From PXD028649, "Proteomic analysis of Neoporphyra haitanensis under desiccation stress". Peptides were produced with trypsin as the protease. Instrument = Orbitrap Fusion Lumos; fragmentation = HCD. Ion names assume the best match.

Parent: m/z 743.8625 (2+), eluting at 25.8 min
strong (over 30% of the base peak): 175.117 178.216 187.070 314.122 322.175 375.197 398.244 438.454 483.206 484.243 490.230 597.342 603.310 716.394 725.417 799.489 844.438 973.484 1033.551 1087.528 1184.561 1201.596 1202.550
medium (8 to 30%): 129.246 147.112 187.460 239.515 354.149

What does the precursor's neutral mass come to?
1485.710 Da, which is the difference m/z − 1.00728 multiplied by 2.

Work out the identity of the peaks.
175.117 = y1 | 187.070 = b2 | 375.197 = y3 | 490.230 = y4 | 603.310 = y5 | 716.394 = y6 | 844.438 = y7 | 973.484 = y8 | 1087.528 = y9 | 1184.561 = y10-NH3 | 1201.596 = y10

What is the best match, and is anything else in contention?
DAVNNEQLLDAER - firm

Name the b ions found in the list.
b2.